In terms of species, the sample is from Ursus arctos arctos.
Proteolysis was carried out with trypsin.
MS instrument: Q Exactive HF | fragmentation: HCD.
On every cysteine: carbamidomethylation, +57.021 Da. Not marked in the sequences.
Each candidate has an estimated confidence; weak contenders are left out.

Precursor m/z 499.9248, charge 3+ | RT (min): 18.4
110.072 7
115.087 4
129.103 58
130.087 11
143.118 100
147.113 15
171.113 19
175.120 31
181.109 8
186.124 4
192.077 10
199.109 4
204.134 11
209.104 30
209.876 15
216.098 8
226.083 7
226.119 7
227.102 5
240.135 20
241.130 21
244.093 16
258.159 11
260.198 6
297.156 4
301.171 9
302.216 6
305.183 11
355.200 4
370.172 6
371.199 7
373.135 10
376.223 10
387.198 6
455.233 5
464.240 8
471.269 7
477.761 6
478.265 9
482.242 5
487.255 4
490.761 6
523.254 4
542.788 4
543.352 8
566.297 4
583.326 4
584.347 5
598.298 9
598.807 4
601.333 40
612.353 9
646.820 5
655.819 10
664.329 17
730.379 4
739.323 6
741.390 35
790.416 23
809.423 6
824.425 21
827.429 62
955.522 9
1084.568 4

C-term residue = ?
That is lysine (K).

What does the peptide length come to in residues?
The peptide has 14 residues.

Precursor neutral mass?
Taking the proton mass 1.00728 off the m/z and then multiplying by 3 gives 1496.753 Da.

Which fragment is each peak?
y1 +K	147.113
y2 +G	204.134
y3 +T	305.183
y4 +A	376.223
y6 +PQ	601.333
y6(2+)	301.171
y7 +E	730.379
y8 +P	827.429
y9 +K	955.522
y9(2+)	478.265
y10 +E	1084.568
y10(2+)	542.788
y12(2+) +NE	664.329
b2 +GL	171.113
y1-18	129.103
y1-17	130.087
y2-18	186.124
y5-17	487.255
y6-18	583.326
y8-18	809.423
y11-18(2+)	598.298
y12-17(2+)	655.819
a2	143.118
PE-28 internal	199.109
NE-28 internal	216.098
NE-18 internal	226.083
PQ internal	226.119
PE internal	227.102
NE internal	244.093
PQA internal	297.156
EKP internal	355.200
NEE internal	373.135
PEPQA internal	523.254

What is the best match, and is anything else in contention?
#1 GLNEEKPEPQATGK, very strong

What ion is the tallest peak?
m/z 143.118 is a2: the first 2 residues (GL), charge 1+, minus CO.

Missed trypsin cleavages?
No site was missed.